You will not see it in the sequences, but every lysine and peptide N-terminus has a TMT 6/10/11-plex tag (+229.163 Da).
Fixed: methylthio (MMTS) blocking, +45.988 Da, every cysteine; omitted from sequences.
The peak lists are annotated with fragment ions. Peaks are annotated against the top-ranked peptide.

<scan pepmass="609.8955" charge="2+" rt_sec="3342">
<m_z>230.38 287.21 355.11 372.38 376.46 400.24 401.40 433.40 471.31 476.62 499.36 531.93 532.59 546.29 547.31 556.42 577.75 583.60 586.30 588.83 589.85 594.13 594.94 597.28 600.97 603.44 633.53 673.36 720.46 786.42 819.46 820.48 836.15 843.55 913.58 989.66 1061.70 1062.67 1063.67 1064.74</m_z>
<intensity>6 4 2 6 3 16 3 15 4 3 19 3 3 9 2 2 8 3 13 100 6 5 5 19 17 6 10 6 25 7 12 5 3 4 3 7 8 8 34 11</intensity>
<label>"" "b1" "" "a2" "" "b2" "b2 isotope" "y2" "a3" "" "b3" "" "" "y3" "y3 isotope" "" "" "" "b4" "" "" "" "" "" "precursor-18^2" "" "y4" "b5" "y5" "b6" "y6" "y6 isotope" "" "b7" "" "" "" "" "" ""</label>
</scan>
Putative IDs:
* GLVSSLGK [99%]
Modified residues: only the fixed ones
Monoisotopic mass: 1217.7749 Da
Mass error: +1.3 ppm
Matched intensity: 42%
Bonds covered: 7 of 7
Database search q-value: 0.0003
Protein: Cullin-7 (CUL7, Q14999)
Residues: 1605-1612
Protein's organism: Homo sapiens
Precursor neutral mass: 1217.776 Da
Order not fixed by the main ion series: none

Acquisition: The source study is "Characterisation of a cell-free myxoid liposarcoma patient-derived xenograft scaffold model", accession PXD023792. Source organism: Homo sapiens. Sample details: material: decellularised tumour scaffold; clinical group: myxoid liposarcoma. The proteins underwent trypsin digestion. Run on Orbitrap Fusion, fragmented with CID. Fragment masses are of low resolution, good to about 0.5 m/z.